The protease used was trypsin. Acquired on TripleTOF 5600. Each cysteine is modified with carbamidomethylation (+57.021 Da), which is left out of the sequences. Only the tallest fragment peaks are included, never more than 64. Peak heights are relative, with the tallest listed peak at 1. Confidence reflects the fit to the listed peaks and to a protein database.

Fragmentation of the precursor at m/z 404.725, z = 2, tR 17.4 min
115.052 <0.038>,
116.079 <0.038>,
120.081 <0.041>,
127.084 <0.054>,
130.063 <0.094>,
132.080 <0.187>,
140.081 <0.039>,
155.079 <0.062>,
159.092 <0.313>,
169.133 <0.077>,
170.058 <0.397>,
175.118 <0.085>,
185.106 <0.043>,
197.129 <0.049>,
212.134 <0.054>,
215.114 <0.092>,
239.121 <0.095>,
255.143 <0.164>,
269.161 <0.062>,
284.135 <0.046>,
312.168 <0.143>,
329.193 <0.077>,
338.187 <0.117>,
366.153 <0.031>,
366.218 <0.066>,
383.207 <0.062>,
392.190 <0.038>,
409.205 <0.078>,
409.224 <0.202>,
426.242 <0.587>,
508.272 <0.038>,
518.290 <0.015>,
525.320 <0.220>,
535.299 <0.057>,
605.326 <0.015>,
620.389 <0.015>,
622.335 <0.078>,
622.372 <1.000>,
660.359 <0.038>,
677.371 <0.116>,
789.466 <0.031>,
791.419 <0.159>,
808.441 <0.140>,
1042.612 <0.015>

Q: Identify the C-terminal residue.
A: Residue: arginine (R).

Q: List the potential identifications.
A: WPVPGPR
Estimated confidence: 0.99

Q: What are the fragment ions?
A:
175.118	y1
329.193	y3
426.242	y4
525.320	y5
622.372	y6
284.135	b2
383.207	b3
255.143	y2-NH3
312.168	y3-NH3
409.224	y4-NH3
808.441	prec
155.079	internal-PG
169.133	internal-PV-CO
197.129	internal-PV
159.092	imm(W)